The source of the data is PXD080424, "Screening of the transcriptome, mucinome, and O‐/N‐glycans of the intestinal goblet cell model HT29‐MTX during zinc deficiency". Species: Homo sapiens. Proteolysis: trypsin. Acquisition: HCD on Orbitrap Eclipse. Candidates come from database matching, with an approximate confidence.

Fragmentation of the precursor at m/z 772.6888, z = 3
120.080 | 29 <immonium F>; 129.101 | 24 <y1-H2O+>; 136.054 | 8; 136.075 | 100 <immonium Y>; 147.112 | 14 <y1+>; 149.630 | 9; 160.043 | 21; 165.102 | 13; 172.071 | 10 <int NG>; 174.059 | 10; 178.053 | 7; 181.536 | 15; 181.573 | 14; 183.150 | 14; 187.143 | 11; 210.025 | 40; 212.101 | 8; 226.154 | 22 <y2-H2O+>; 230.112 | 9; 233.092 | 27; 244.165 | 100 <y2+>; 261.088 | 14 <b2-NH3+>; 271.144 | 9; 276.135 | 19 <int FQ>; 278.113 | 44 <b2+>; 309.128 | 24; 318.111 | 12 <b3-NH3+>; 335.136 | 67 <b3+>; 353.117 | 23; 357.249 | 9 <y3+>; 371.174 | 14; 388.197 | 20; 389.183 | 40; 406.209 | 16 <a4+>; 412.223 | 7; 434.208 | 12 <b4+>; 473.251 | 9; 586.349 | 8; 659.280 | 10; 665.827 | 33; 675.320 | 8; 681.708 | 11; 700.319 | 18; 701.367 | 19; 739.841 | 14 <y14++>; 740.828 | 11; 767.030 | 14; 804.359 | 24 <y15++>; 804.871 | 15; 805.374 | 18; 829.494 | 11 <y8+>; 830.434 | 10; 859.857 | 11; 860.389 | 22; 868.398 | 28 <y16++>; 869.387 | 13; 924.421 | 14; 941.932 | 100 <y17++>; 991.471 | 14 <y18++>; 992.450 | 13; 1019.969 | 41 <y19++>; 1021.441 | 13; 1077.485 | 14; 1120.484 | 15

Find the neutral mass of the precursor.
2315.045 Da, obtained as 3 × (m/z − 1.00728).

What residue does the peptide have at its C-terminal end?
Lysine, i.e. K.

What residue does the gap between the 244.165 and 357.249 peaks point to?
Subtraction gives 113.084, which matches the residue mass of leucine or isoleucine (L/I) (113.084).

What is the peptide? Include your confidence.
YNGVFQECCQAEDKGACLLPK 99%